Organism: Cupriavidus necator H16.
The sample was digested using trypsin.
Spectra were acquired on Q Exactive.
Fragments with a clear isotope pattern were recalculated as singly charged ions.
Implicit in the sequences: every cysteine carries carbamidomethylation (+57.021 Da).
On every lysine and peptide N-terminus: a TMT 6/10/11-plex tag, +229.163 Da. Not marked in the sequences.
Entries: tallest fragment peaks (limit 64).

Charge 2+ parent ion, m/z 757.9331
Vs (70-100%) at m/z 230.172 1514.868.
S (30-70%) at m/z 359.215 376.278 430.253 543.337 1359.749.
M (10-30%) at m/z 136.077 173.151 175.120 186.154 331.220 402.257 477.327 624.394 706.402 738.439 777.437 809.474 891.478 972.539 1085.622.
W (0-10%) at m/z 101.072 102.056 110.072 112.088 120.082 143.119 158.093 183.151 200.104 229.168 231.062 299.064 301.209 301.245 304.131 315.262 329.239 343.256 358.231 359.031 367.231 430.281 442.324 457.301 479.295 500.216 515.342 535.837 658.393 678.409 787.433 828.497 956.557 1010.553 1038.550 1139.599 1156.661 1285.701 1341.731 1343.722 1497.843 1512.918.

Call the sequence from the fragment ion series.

A neutral mass of 1513.852 Da follows from the precursor at m/z 757.9331 with charge 2+.

y-ion series, C-terminus onward, starting at 19.018 (water plus a proton):
y1 376.278: +357.260 = K(+229.16)
y2 477.327: +101.049 = T
y3 624.394: +147.067 = F
y4 738.439: +114.045 = N
y5 809.474: +71.035 = A
y6 972.539: +163.065 = Y
y7 1085.622: +113.083 = L/I
y8 1156.661: +71.039 = A
The last y ion falls 358.20 short of MH+, which corresponds to E with the terminal +229.16

Starting from a proton (1.007), the b series reads from the N-terminus:
b1 359.215: +358.208 = E with the terminal +229.16
b2 430.253: +71.038 = A
b3 543.337: +113.084 = L/I
b4 706.402: +163.065 = Y
b5 777.437: +71.035 = A
b6 891.478: +114.041 = N
b7 1038.550: +147.072 = F
b8 1139.599: +101.049 = T
The whole peptide (MH+ - H2O) lies 357.25 above the last b ion, matching K(+229.16)

The match is the peptide EALYANFTK. Its calculated mass is 1513.855 Da. The ladders do not distinguish L from I.

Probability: 0.99
What each peak is: {"immonium E": 102.056, "immonium F": 120.082, "immonium Y": 136.077, "tag ion": 230.172, "a1": 331.220, "b1": 359.215, "y1": 376.278, "a2": 402.257, "b2": 430.253, "y2": 477.327, "a3": 515.342, "b3": 543.337, "y3": 624.394, "a4": 678.409, "b4": 706.402, "y4": 738.439, "b5": 777.437, "y5": 809.474, "b6": 891.478, "y6": 972.539, "a7": 1010.553, "b7": 1038.550, "y7": 1085.622, "b8": 1139.599, "y8": 1156.661, "parent": 1514.868}